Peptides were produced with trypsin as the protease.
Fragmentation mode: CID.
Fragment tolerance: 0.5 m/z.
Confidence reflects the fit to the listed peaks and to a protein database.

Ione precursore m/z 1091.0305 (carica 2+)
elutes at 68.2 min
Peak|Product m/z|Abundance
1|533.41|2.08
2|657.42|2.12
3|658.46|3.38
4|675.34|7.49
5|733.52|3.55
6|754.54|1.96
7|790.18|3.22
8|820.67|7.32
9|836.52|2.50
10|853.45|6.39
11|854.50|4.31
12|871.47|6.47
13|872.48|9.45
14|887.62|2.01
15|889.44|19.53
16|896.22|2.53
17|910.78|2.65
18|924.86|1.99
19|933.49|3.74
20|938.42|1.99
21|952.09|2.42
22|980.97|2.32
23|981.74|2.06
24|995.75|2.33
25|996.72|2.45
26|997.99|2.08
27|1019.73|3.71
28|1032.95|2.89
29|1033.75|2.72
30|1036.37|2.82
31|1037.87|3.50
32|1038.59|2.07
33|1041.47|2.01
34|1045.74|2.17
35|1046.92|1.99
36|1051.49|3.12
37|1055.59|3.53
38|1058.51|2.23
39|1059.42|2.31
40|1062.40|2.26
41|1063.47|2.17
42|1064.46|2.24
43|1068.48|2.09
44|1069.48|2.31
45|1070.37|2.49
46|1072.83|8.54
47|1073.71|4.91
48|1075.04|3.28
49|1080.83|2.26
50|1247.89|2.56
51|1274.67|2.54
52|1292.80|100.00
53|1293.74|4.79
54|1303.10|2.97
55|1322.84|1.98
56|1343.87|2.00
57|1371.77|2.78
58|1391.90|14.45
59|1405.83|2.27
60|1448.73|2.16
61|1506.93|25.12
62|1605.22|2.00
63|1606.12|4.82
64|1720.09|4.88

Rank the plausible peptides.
{"DSTSANVDVPDFLSSLTGDIK": 0.99}

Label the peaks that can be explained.
533.41 y5; 733.52 y7; 820.67 y8; 933.49 y9; 1080.83 y10; 1292.80 y12; 1391.90 y13; 1506.93 y14; 1606.12 y15; 1720.09 y16; 896.22 y17^2; 675.34 b7; 889.44 b9; 1448.73 b14; 657.42 b7-H2O; 658.46 b7-NH3; 871.47 b9-H2O; 872.48 b9-NH3; 1343.87 b13-H2O; 1293.74 y12 isotope

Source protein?
Glutamyl-tRNA(Gln) amidotransferase subunit A (gatA, O06491), residues 237 to 257.

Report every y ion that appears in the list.
y5, y7, y8, y9, y10, y12, y13, y14, y15, y16 and y17.

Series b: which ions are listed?
b7, b9 and b14.

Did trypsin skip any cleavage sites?
None present.